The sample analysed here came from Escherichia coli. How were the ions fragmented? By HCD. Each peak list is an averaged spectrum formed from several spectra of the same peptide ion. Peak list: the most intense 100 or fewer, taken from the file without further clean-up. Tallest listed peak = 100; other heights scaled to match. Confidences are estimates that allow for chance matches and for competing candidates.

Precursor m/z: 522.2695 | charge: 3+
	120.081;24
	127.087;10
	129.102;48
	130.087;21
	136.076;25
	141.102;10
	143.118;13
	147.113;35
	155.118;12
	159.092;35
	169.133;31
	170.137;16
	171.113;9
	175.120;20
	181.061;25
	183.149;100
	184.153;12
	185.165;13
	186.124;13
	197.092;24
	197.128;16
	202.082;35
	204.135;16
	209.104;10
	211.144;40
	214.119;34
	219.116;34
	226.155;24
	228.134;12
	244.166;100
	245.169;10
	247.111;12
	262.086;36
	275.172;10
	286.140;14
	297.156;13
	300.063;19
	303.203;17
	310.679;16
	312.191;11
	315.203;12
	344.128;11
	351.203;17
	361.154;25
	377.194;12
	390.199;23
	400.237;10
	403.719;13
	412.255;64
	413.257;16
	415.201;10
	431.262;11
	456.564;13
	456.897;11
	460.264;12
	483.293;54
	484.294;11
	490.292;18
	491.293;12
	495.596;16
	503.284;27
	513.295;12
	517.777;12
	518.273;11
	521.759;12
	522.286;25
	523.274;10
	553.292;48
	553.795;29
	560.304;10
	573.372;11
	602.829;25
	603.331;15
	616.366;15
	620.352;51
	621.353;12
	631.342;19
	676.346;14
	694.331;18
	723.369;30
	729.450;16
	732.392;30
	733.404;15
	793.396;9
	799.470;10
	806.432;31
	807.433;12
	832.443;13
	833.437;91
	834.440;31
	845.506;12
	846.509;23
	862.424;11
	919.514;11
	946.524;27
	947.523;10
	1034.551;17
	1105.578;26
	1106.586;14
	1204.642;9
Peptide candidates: {"VNM(+15.99)VADLWHAPAPK": "99%"}
PTMs: oxidation on M3
Explained intensity: 44%
Bond coverage: 12 of 13
Ions assigned: 129.10 is y1-H2O | 130.09 is y1-NH3 | 147.11 is y1 | 159.09 is Imm-W | 186.12 is a2 | 197.09 is b2-NH3 | 214.12 is b2 | 226.16 is y2-H2O | 244.17 is y2 | 245.17 is y2 13C | 286.14 is internal VAD | 297.16 is b3-CH4SO | 310.68 is y6^2 | 315.20 is y3 | 344.13 is b3-NH3 | 361.15 is b3 | 377.19 is internal HAPA | 403.72 is y7^2 | 412.26 is y4 | 413.26 is y4 13C | 415.20 is internal DLW | 460.26 is y8^2 | 483.29 is y5 | 484.29 is y5 13C | 517.78 is y9^2 | 518.27 is y9^2 13C | 553.29 is y10^2 | 553.80 is y10^2 13C | 602.83 is y11^2 | 603.33 is y11^2 13C | 620.35 is y6 | 621.35 is y6 13C | 676.35 is y12^2 | 806.43 is y7 | 807.43 is y7 13C | 919.51 is y8 | 1034.55 is y9 | 1105.58 is y10 | 1106.59 is y10 13C | 1204.64 is y11